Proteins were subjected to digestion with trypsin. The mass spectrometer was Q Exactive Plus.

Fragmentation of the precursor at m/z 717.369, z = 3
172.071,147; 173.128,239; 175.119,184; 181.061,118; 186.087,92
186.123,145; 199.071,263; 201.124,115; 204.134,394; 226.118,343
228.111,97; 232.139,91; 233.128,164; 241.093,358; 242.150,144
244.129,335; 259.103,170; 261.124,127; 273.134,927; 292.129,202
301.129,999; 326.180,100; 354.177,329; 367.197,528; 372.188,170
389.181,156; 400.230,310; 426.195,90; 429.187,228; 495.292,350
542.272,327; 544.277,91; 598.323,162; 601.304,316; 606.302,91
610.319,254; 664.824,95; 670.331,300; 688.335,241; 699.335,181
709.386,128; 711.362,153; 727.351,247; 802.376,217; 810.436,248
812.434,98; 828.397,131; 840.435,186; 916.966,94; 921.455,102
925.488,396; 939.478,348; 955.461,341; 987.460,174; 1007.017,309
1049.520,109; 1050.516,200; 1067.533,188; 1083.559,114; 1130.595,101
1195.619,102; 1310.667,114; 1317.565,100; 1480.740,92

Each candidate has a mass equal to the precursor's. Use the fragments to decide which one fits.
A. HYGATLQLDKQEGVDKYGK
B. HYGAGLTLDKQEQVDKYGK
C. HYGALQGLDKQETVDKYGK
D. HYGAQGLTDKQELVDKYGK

It's C: HYGALQGLDKQETVDKYGK. For the b and y ions, the match counts are 10 for A, 10 for B, 21 for C and 12 for D.

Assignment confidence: 99%
Matched peaks:
- 173.128: internal TV-CO
- 186.087: internal QG
- 186.123: y2-H2O+
- 201.124: internal TV
- 204.134: y2+
- 242.150: internal LQ
- 244.129: internal DK
- 273.134: a2+
- 292.129: internal YGA
- 301.129: b2+
- 367.197: y3+
- 372.188: internal DKQ
- 429.187: b4+
- 495.292: y4+
- 542.272: b5+
- 598.323: y10++
- 610.319: y5+
- 670.331: b6+
- 709.386: y6+
- 711.362: prec-H2O+++
- 727.351: b7+
- 810.436: y7+
- 828.397: b15++
- 840.435: b8+
- 916.966: y17-NH3++
- 925.488: y17++
- 939.478: y8+
- 955.461: b9+
- 1007.017: y18++
- 1049.520: y9-H2O+
- 1050.516: y9-NH3+
- 1067.533: y9+
- 1083.559: b10+
- 1310.667: y11+